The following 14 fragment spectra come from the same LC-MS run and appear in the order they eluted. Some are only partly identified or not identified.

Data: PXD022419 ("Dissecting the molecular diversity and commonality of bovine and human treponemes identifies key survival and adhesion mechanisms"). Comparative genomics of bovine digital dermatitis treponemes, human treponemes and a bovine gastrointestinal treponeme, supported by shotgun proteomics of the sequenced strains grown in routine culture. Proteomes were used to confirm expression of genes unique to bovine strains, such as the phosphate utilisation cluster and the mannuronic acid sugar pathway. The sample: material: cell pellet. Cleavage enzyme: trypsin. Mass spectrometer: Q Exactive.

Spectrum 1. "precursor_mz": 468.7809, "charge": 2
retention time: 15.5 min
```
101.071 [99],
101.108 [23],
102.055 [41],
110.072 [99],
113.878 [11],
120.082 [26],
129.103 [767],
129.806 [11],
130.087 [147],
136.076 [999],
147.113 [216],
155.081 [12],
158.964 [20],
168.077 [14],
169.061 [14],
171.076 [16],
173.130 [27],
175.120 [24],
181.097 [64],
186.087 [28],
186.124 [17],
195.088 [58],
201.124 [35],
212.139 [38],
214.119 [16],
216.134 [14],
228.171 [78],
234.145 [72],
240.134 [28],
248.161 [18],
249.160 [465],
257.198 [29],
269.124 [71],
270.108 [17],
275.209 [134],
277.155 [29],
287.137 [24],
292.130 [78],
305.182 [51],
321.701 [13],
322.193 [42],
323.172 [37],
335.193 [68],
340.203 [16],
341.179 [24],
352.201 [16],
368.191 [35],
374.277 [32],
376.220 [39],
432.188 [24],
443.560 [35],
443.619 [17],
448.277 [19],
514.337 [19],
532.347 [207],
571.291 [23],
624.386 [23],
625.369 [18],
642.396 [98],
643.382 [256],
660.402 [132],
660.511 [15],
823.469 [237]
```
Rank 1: IYQGTVKK
Conf.: 99%
Chemical formula: C43H73N11O12 | Monoisotopic mass: 935.5440 Da | Error: +3.4 ppm | Bond coverage: 6 of 7
Marked peaks: {"y1": 147.113, "y2": 275.209, "y3": 374.277, "y5": 532.347, "y6": 660.402, "y7": 823.469, "b2": 277.155, "y1-H2O": 129.103, "y1-NH3": 130.087, "y2-H2O": 257.198, "y5-H2O": 514.337, "y6-H2O": 642.396, "y6-NH3": 643.382, "y6-H2O^2": 321.701, "y6-NH3^2": 322.193, "a2": 249.160, "int. TV-CO": 173.130, "int. QG": 186.087, "int. TV": 201.124, "int. VK": 228.171, "int. QGT-H2O": 269.124, "int. QGT": 287.137, "int. YQ": 292.130, "imm Q": 101.071, "imm K": 101.108, "imm Y": 136.076}

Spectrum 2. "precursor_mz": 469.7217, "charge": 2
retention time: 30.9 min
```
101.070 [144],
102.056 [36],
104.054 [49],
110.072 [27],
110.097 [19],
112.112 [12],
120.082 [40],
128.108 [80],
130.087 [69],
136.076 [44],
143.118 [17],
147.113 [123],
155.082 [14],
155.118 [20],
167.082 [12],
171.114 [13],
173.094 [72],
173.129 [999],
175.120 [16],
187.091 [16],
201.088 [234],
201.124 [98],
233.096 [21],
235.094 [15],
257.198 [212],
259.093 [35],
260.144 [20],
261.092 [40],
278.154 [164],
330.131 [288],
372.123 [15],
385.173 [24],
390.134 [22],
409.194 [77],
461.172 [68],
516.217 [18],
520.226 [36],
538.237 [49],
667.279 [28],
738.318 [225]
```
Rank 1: TVAEEMMK
Conf.: 99%
Chemical formula: C38H67N9O14S2 | Monoisotopic mass: 937.4249 Da | Error: +4.2 ppm | Bond coverage: 6 of 7
Marked peaks: {"y1": 147.113, "y2": 278.154, "y3": 409.194, "y4": 538.237, "y5": 667.279, "y6": 738.318, "b2": 201.124, "y1-NH3": 130.087, "y2-H2O": 260.144, "y4-H2O": 520.226, "a2": 173.129, "int. VA-CO": 143.118, "int. VA": 171.114, "int. AE-CO": 173.094, "int. AE": 201.088, "int. EM-CO": 233.096, "int. EE": 259.093, "int. EM": 261.092, "int. AEE": 330.131, "int. EEM-H2O": 372.123, "int. EEM": 390.134, "int. AEEM": 461.172, "imm E": 102.056, "imm M": 104.054}

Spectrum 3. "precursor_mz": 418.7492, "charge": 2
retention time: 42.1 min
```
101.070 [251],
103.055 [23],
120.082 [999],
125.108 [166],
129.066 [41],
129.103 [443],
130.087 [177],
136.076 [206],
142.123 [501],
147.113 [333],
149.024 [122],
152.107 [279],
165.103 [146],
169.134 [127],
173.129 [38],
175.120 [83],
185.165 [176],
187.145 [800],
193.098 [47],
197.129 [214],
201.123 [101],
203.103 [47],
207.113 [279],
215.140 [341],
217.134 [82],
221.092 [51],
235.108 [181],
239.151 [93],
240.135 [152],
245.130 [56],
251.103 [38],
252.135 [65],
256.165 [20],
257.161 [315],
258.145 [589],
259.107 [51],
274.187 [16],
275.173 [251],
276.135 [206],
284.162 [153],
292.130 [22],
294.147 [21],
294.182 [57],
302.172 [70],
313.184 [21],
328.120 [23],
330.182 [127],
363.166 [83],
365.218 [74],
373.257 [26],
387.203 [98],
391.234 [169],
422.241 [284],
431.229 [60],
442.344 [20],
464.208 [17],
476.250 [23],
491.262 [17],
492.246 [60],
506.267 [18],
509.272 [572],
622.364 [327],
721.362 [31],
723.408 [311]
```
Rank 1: LTLSFQK
Conf.: 99%
Chemical formula: C39H65N9O11 | Monoisotopic mass: 835.4804 Da | Error: +4.2 ppm | Bond coverage: 6 of 6
Marked peaks: {"y1": 147.113, "y2": 275.173, "y3": 422.241, "y4": 509.272, "y5": 622.364, "y6": 723.408, "b2": 215.140, "y1-H2O": 129.103, "y1-NH3": 130.087, "y2-H2O": 257.161, "y2-NH3": 258.145, "y4-H2O": 491.262, "y4-NH3": 492.246, "b2-H2O": 197.129, "a2": 187.145, "int. LS-CO": 173.129, "int. LS": 201.123, "int. SF-CO": 207.113, "int. SF": 235.108, "int. FQ": 276.135, "int. TLS-H2O": 284.162, "int. TLS": 302.172, "int. SFQ": 363.166, "int. LSFQ": 476.250, "imm Q": 101.070, "imm F": 120.082}

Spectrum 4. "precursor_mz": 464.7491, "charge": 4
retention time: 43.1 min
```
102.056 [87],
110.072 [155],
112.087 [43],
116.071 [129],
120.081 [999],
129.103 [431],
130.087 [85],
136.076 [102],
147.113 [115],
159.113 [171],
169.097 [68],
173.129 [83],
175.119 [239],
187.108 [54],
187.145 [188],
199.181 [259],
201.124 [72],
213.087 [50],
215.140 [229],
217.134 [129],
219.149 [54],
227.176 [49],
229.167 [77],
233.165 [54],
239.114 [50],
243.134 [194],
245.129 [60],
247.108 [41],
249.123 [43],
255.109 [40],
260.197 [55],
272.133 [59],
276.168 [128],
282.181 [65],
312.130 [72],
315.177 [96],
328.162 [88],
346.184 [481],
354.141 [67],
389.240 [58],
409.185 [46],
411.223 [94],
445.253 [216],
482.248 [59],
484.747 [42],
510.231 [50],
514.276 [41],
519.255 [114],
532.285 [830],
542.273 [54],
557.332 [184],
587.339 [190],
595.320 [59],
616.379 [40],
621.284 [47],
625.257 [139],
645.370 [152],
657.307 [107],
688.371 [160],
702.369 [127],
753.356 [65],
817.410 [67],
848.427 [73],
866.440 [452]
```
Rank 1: LKDTHVGDPFTLSVGNR
Conf.: 98%
Chemical formula: C81H130N24O26 | Monoisotopic mass: 1854.9588 Da | Error: +4.6 ppm | Bond coverage: 8 of 16
Marked peaks: {"y1": 175.119, "y3": 346.184, "y4": 445.253, "y5": 532.285, "y6": 645.370, "b5": 595.320, "b8": 866.440, "b9^2": 482.248, "y2-NH3": 272.133, "y5-H2O": 514.276, "b8-H2O": 848.427, "int. SV-CO": 159.113, "int. SV-H2O": 169.097, "int. LS-CO": 173.129, "int. SV": 187.108, "int. TL-CO": 187.145, "int. LS": 201.124, "int. DP": 213.087, "int. TL": 215.140, "int. PF-CO": 217.134, "int. TH": 239.114, "int. PF": 245.129, "int. FT": 249.123, "int. DTH": 354.141, "int. HVGD": 409.185, "imm H": 110.072, "imm R-NH3": 112.087, "imm F": 120.081}

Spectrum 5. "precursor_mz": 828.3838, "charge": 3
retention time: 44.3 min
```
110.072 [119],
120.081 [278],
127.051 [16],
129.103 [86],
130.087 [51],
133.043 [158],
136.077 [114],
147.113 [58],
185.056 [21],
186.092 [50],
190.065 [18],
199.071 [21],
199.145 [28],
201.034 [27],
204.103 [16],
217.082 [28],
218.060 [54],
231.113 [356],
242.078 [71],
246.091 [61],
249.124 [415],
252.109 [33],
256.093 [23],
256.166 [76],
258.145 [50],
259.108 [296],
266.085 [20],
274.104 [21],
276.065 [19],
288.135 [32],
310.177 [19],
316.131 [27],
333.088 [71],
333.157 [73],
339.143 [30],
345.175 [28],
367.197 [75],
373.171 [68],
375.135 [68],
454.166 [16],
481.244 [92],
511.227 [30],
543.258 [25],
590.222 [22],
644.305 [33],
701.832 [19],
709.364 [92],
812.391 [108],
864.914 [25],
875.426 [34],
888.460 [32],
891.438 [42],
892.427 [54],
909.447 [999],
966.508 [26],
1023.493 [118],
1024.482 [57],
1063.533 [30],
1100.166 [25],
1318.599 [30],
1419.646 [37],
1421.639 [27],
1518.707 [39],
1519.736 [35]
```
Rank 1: EFGC(cam)DTGVVVTASHNPPAYNGYK
Conf.: 99%
Chemical formula: C109H159N29O36S | Monoisotopic mass: 2482.1223 Da | Error: +2.9 ppm | Bond coverage: 11 of 22
Marked peaks: {"y1": 147.113, "y2": 310.177, "y3": 367.197, "y4": 481.244, "y5": 644.305, "y7": 812.391, "y8": 909.447, "y9": 1023.493, "y12": 1318.599, "y13": 1419.646, "y14": 1518.707, "y1-H2O": 129.103, "y1-NH3": 130.087, "y8-NH3": 892.427, "y13-NH3^2": 701.832, "b2-H2O": 259.108, "b3-H2O": 316.131, "a2": 249.124, "int. GC(cam)-CO": 190.065, "int. DT-H2O": 199.071, "int. VV": 199.145, "int. DT": 217.082, "int. GC(cam)": 218.060, "int. HN": 252.109, "int. DTG-H2O": 256.093, "int. GVV": 256.166, "int. TGV": 258.145, "int. DTG": 274.104, "int. C(cam)D": 276.065, "int. GC(cam)D": 333.088, "int. SHN": 339.143, "int. DTGV": 373.171, "int. PPAYN": 543.258, "imm H": 110.072, "imm F": 120.081, "imm C(cam)": 133.043, "imm Y": 136.077}

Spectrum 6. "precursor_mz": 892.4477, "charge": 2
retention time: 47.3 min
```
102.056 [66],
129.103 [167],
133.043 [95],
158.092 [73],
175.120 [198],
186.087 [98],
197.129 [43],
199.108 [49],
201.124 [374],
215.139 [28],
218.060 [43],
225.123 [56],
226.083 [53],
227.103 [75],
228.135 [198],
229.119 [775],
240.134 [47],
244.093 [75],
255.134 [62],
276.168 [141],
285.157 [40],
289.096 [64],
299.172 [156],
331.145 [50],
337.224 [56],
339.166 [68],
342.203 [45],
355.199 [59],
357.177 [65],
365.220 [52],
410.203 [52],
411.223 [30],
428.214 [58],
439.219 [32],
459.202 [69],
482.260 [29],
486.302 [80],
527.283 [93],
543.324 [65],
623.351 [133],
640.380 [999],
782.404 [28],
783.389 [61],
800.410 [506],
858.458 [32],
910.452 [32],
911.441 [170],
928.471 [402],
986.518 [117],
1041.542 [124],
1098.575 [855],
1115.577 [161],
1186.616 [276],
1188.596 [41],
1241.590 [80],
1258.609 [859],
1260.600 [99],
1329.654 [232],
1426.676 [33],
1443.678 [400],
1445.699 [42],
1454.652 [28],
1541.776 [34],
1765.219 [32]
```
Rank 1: ENPEKAEQEAQELLR
Conf.: 90%
Chemical formula: C74H122N22O29 | Monoisotopic mass: 1782.8748 Da | Error: +3.4 ppm | Bond coverage: 6 of 14
Marked peaks: {"y1": 175.120, "y7": 858.458, "y8": 986.518, "y9": 1115.577, "y10": 1186.616, "b2": 244.093, "y1-NH3": 158.092, "y5-H2O": 640.380, "b2-H2O": 226.083, "a1": 102.056, "int. PEK": 355.199}
Likely interfering peptide: VEINAC(cam)GLQC(cam)PGPITR/2 at m/z 892.95, with b2 229.119, y2 276.168, b3 342.203, y4 486.302, b5 527.283, y5 543.324, y7 800.410, y8 928.471, y10 1098.575, y11 1258.609, y13 1443.678

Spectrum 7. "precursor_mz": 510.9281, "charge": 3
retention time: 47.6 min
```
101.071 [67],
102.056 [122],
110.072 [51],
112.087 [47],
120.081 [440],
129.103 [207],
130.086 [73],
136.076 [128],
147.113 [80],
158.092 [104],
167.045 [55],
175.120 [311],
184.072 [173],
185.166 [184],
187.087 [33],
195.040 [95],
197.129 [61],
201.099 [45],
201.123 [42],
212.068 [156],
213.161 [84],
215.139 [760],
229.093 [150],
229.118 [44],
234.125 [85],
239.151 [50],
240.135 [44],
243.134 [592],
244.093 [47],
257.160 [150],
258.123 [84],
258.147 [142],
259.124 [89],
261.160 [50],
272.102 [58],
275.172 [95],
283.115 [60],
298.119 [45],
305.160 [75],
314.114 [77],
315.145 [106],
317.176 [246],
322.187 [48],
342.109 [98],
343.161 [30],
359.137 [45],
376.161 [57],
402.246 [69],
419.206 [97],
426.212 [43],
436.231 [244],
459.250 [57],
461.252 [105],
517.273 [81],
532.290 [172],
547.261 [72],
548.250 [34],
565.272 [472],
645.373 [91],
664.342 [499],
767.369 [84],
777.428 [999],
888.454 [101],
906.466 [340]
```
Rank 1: M(ox)IKDFISYDNIR
Conf.: 90%
Chemical formula: C68H107N17O21S | Monoisotopic mass: 1529.7548 Da | Error: +5.0 ppm | Bond coverage: 4 of 11
Marked peaks: {"y1": 175.120, "y3": 402.246, "y4": 517.273, "y6": 767.369, "b9^2": 565.272, "y1-NH3": 158.092, "b2-CH4SO": 197.129, "imm R-NH3": 112.087, "imm F": 120.081, "imm Y": 136.076}
Likely interfering peptide: NNFLAWQK/2 at m/z 510.77, with y1 147.113, b2 229.093, y2 275.172, b3 376.161, y3 461.252, y4 532.290, y5 645.373

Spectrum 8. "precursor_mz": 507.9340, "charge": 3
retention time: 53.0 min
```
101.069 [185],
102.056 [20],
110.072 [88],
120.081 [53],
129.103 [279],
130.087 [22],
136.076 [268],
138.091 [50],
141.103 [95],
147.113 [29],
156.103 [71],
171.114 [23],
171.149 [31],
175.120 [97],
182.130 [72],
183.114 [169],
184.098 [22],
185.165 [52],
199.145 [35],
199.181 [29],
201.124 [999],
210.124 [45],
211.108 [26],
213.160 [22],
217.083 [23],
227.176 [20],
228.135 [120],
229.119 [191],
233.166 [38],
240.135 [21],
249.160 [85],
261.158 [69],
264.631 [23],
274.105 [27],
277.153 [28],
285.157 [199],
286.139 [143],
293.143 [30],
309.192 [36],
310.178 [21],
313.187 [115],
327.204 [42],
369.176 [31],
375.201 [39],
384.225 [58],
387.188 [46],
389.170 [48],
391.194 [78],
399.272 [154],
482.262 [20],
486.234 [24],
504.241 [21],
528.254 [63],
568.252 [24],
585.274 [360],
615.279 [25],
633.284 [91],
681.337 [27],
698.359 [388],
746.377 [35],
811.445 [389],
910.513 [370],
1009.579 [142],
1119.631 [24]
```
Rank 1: LGSELIYIEENGGK
Conf.: 90%
Chemical formula: C67H108N16O24 | Monoisotopic mass: 1520.7722 Da | Error: +5.2 ppm | Bond coverage: 8 of 13
Marked peaks: {"y1": 147.113, "y3": 261.158, "y4": 375.201, "y5": 504.241, "y6": 633.284, "y7": 746.377, "b2": 171.114, "b4": 387.188, "y1-H2O": 129.103, "y1-NH3": 130.087, "y5-H2O": 486.234, "y6-H2O": 615.279, "b3-H2O": 240.135, "b4-H2O": 369.176, "b5-H2O": 482.262, "imm E": 102.056, "imm Y": 136.076}
Likely interfering peptide: DLGVQVVILGHSER/3 at m/z 507.95, with y1 175.120, b2 229.119, b3 286.139, y3 391.194, y4 528.254, y5 585.274, y6 698.359, y7 811.445, y8 910.513, y9 1009.579

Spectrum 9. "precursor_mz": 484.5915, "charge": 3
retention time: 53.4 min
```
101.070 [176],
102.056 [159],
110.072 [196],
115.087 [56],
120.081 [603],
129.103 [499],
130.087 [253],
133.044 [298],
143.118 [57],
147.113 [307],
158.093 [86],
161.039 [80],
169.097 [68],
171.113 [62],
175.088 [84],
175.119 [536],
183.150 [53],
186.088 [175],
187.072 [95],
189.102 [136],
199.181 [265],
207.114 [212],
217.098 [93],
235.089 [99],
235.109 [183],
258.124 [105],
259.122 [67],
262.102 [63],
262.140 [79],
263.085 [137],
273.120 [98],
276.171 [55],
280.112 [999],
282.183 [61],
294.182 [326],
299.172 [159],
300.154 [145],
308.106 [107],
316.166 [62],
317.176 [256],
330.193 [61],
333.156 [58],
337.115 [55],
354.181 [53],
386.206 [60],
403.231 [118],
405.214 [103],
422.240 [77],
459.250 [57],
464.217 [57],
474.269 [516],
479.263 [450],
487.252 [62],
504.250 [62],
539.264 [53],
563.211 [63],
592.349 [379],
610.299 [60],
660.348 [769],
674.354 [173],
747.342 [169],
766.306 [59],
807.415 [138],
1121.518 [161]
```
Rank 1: M(ox)DKINELLGQFK
Conf.: 99%
Chemical formula: C64H106N16O20S | Monoisotopic mass: 1450.7490 Da | Error: +2.5 ppm | Bond coverage: 7 of 11
Marked peaks: {"y1": 147.113, "y2": 294.182, "y3": 422.240, "y4": 479.263, "y5": 592.349, "b4": 504.250, "b6": 747.342, "b8^2": 487.252, "y1-H2O": 129.103, "y1-NH3": 130.087, "y2-H2O": 276.171, "y3-NH3": 405.214, "int. LGQ": 299.172, "int. GQF": 333.156, "imm Q": 101.070, "imm E": 102.056, "imm F": 120.081}
Likely interfering peptide: C(cam)FWALDR/2 at m/z 484.23, with y1 175.119, b2 308.106, y3 403.231, y4 474.269, y5 660.348, y6 807.415

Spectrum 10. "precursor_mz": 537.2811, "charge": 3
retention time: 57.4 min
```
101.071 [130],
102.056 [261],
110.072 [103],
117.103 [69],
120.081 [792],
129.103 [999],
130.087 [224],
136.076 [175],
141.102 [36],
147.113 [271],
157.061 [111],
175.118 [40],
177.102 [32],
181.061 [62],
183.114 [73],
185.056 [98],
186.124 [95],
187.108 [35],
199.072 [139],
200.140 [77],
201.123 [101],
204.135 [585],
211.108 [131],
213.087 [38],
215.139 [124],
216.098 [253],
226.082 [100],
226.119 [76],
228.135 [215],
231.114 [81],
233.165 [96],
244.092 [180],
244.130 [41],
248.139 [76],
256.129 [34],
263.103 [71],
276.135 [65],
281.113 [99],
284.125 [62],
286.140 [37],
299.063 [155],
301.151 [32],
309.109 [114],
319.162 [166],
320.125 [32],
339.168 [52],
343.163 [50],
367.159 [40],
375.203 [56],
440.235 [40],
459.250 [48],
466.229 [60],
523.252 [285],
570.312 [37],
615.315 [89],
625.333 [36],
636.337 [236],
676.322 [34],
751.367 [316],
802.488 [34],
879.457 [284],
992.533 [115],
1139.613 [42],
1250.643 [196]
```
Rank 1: NEVQFIKDLGFDGK
Conf.: 99%
Chemical formula: C73H112N18O23 | Monoisotopic mass: 1608.8148 Da | Error: +4.2 ppm | Bond coverage: 12 of 13
Marked peaks: {"y1": 147.113, "y2": 204.135, "y3": 319.162, "y4": 466.229, "y5": 523.252, "y6": 636.337, "y7": 751.367, "y8": 879.457, "y8^2": 440.235, "y9": 992.533, "y10": 1139.613, "y10^2": 570.312, "b2": 244.092, "b3": 343.163, "y1-H2O": 129.103, "y1-NH3": 130.087, "y2-H2O": 186.124, "y2-NH3": 187.108, "y3-H2O": 301.151, "y11-NH3": 1250.643, "y11-H2O^2": 625.333, "b2-H2O": 226.082, "a2": 216.098, "int. VQ-CO": 200.140, "int. VQ": 228.135, "int. KD": 244.130, "int. QF-CO": 248.139, "int. FD": 263.103, "int. QF": 276.135, "int. DLG": 286.140, "int. GFD": 320.125, "int. VQF": 375.203, "imm Q": 101.071, "imm E": 102.056, "imm F": 120.081}

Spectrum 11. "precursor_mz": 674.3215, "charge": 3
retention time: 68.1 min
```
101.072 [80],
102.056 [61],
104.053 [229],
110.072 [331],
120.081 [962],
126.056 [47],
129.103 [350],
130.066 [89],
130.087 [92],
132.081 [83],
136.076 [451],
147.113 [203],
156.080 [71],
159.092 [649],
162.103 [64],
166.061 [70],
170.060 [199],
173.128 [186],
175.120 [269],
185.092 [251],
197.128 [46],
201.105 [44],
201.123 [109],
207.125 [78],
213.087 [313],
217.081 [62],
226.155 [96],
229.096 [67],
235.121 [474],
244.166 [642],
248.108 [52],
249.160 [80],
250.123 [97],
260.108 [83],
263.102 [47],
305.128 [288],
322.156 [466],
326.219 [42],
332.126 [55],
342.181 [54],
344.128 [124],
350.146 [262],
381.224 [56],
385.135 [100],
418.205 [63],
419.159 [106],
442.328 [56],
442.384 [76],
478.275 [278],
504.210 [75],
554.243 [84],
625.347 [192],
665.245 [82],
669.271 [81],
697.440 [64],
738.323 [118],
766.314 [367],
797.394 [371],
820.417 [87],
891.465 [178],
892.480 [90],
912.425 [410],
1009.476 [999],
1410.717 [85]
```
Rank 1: WYLSFDSIPDGDFPHPK
Conf.: 99%
Chemical formula: C97H129N21O27 | Monoisotopic mass: 2019.9367 Da | Error: +3.0 ppm | Bond coverage: 9 of 16
Marked peaks: {"y1": 147.113, "y2": 244.166, "y3": 381.224, "y4": 478.275, "y5": 625.347, "y7": 797.394, "y8": 912.425, "y9": 1009.476, "b2": 350.146, "y1-H2O": 129.103, "y1-NH3": 130.087, "y2-H2O": 226.155, "a2": 322.156, "int. LS-CO": 173.128, "int. PD-CO": 185.092, "int. LS": 201.123, "int. PH-CO": 207.125, "int. PD": 213.087, "int. PH": 235.121, "int. FD": 263.102, "int. PDGD": 385.135, "imm H": 110.072, "imm F": 120.081, "imm Y": 136.076, "imm W": 159.092}

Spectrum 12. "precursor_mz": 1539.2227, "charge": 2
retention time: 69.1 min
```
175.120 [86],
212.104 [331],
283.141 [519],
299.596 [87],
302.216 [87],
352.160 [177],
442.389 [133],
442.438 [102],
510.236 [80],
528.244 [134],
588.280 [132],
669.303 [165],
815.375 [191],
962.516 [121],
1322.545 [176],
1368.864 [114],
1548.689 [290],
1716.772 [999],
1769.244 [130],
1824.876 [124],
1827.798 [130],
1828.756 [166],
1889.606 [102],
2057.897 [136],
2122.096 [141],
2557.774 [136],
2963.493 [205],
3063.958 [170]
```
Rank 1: TGSPNASAFSVTLQPAPEGESFSYQWYR
Conf.: 60%
Marked peaks: {"y1": 175.120, "y12": 1548.689, "y14": 1716.772, "b6": 528.244, "y15-NH3": 1827.798, "b6-H2O": 510.236, "int. PNA": 283.141, "int. PNASAF": 588.280}

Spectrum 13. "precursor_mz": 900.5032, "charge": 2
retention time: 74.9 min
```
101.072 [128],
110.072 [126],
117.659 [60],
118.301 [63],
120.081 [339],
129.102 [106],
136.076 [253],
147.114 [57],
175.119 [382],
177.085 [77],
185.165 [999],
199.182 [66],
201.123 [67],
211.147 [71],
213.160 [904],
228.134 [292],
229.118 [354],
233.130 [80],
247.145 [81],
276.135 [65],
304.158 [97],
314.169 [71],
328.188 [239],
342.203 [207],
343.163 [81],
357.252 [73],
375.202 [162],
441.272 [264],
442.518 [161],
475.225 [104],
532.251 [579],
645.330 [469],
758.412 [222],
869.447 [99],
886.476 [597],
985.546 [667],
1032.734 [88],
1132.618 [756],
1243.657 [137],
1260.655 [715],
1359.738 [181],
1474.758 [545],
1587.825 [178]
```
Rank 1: VIIDVQFVQLLGGNER
Conf.: 90%
Chemical formula: C81H134N22O24 | Monoisotopic mass: 1798.9941 Da | Error: -1.3 ppm | Bond coverage: 13 of 15
Marked peaks: {"y1": 175.119, "y2": 304.158, "y4": 475.225, "y5": 532.251, "y6": 645.330, "y7": 758.412, "y8": 886.476, "y9": 985.546, "y10": 1132.618, "y11": 1260.655, "y12": 1359.738, "y13": 1474.758, "y14": 1587.825, "b2": 213.160, "b4": 441.272, "y8-NH3": 869.447, "y11-NH3": 1243.657, "a2": 185.165, "int. ID-CO": 201.123, "int. VQ": 228.134, "int. ID": 229.118, "int. FV": 247.145, "int. QF": 276.135, "int. IDV": 328.188, "int. IID": 342.203, "int. DVQ": 343.163, "int. VQF": 375.202, "imm Q": 101.072, "imm F": 120.081}

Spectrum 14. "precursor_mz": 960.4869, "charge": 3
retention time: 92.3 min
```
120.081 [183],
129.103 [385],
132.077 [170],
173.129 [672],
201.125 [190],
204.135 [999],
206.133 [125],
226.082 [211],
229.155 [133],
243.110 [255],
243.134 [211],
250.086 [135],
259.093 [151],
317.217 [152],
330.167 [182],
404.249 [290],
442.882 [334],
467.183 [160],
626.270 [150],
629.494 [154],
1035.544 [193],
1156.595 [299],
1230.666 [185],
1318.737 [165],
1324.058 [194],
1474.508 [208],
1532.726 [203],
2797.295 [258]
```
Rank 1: SIENQAASVIQSSSSIEEM(ox)VANIASIGK
Conf.: 60%
Marked peaks: {"y2": 204.135, "y3": 317.217, "y4": 404.249, "b2": 201.125, "b3": 330.167, "y1-H2O": 129.103, "b6-NH3": 626.270, "a2": 173.129}